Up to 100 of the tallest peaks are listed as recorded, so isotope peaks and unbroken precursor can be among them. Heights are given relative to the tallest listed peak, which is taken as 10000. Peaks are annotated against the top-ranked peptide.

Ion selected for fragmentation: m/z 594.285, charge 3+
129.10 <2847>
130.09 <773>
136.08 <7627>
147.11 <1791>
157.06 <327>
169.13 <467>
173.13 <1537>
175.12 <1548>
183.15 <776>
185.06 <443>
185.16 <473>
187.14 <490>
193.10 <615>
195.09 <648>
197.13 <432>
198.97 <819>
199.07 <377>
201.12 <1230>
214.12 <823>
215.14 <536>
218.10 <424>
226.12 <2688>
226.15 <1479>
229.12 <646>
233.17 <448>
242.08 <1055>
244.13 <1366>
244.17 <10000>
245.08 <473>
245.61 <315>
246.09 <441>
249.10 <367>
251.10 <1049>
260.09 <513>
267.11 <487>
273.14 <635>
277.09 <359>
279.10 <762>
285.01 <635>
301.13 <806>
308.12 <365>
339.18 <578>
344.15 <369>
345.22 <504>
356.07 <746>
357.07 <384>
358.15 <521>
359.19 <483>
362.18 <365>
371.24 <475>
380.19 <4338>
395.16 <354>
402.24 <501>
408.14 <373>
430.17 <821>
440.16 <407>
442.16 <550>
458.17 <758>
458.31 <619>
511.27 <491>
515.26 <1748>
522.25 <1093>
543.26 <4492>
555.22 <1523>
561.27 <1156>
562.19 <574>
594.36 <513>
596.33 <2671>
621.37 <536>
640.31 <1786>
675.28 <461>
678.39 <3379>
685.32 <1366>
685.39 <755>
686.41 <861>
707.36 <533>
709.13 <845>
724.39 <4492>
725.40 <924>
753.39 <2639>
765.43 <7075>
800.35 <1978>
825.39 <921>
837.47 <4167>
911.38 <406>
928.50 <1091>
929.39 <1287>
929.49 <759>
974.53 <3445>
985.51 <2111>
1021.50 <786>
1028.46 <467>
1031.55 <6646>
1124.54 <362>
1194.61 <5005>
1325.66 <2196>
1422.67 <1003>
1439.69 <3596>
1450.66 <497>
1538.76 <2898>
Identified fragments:
mz,ion
129.10,y1-H2O
130.09,y1-NH3
136.08,imm(Y)
147.11,y1
215.14,a2
226.15,y2-H2O
244.17,y2
344.15,int. VED
359.19,y3
362.18,b3-H2O
380.19,b3
408.14,int. EDY
430.17,int. EHY
442.16,int. DYY
511.27,int. HYPI
515.26,a4
522.25,y4
543.26,b4
640.31,b5
685.32,y5
725.40,a6
753.39,b6
800.35,y6
825.39,y13-H2O++
911.38,y7-H2O
929.39,y7
1028.46,y8
1422.67,b11
Suggested sequence: IEHYPIVEDYYDPK
Confidence: 99%
Other possibilities: none found
Intensity explained: 37% | Bonds covered: 11 of 13 | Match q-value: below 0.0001

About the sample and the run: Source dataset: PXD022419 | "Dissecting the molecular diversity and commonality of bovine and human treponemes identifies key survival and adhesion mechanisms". Recorded for this sample: organism: Treponema phagedenis; material: cell pellet. Cleaved with trypsin. Mass spectrometer used: Q Exactive.